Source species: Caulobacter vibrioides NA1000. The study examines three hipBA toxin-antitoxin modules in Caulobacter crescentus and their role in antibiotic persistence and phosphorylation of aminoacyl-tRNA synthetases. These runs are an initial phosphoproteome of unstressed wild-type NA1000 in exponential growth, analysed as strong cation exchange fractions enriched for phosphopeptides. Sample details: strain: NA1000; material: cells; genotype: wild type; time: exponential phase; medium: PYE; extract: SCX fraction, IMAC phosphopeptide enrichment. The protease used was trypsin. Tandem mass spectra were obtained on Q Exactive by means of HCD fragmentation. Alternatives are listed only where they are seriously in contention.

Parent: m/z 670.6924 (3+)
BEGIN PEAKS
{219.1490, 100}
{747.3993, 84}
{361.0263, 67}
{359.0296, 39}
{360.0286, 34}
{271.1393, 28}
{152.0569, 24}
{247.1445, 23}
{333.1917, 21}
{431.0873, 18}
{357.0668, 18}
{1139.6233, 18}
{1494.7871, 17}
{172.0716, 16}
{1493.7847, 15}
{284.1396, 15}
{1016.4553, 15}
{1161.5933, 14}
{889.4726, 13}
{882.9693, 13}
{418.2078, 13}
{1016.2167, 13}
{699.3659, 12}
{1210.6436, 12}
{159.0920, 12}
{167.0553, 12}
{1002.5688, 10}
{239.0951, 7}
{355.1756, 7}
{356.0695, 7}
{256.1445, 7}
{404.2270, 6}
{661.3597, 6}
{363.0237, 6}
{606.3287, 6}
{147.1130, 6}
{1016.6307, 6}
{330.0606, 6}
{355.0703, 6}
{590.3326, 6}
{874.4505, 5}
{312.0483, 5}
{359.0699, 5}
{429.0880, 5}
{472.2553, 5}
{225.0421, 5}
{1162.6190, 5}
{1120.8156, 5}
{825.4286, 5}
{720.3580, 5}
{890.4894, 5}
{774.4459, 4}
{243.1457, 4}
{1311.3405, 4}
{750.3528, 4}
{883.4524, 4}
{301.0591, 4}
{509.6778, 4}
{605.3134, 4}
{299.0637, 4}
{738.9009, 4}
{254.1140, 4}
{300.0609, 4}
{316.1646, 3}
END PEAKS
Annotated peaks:
mz,ion
147.1130,y1
159.0920,imm. W
172.0716,internal NG
219.1490,a2
247.1445,b2
256.1445,internal PW-CO
271.1393,internal VNG
284.1396,internal PW
316.1646,y2-NH3
333.1917,y2
355.1756,internal PWA
404.2270,y3
418.2078,b4
590.3326,y5
661.3597,y6
747.3993,y13++
774.4459,y7
825.4286,y15++
889.4726,y8
1002.5688,y9
1139.6233,y10
1210.6436,y11
1493.7847,y13
1494.7871,y13 M+1
Potential peptides:
1. FVNGVPWAHLDIASVAWK, 99%
PTMs: none
Formula: C97H140N24O23
Monoisotopic mass: 2009.0523 Da
Explained intensity: 52%
Protein: Probable cytosol aminopeptidase (pepA, Q9A7M9)
Position in protein: 446-463
Species: Caulobacter vibrioides
Measured neutral mass: 2009.055 Da